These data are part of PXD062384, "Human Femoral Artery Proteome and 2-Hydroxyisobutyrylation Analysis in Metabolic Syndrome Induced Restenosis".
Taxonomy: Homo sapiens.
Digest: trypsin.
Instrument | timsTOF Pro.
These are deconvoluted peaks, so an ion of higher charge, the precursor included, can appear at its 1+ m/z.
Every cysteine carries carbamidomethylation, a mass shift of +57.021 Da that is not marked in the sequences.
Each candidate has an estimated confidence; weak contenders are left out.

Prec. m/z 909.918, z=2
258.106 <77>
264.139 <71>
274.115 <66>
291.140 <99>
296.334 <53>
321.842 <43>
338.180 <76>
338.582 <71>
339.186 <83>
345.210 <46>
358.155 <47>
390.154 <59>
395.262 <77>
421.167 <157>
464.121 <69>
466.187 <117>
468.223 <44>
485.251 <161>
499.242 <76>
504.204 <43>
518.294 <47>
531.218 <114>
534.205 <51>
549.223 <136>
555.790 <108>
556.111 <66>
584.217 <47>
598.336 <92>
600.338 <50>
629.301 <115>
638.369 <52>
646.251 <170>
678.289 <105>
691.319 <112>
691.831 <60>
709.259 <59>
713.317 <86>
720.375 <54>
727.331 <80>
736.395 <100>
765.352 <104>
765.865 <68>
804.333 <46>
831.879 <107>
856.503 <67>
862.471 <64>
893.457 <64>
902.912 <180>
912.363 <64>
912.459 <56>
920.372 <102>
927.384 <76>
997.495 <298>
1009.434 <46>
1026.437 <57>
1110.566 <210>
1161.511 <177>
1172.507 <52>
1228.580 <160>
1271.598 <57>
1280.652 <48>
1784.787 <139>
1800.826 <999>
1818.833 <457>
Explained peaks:
m/z 338.180: y2
m/z 485.251: y3
m/z 598.336: y4
m/z 997.495: y7
m/z 499.242: y7++
m/z 1110.566: y8
m/z 555.790: y8++
m/z 421.167: b3
m/z 549.223: b4
m/z 709.259: b5
m/z 468.223: y3-NH3
m/z 691.319: y10-NH3++
m/z 274.115: b2-H2O
m/z 531.218: b4-H2O
m/z 804.333: b6-H2O
m/z 264.139: a2
First choice: QYEQCLDFHLFYR (99%)
PTMs: only the fixed ones; Monoisotopic mass: 1817.8195 Da; Explained intensity: 26%; Cleavages seen: 7 of 12; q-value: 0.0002; Organism: Homo sapiens; Measured neutral mass: 1817.821 Da; Order not fixed by the main ion series: Q1-E3, D7-H9, Y12-R13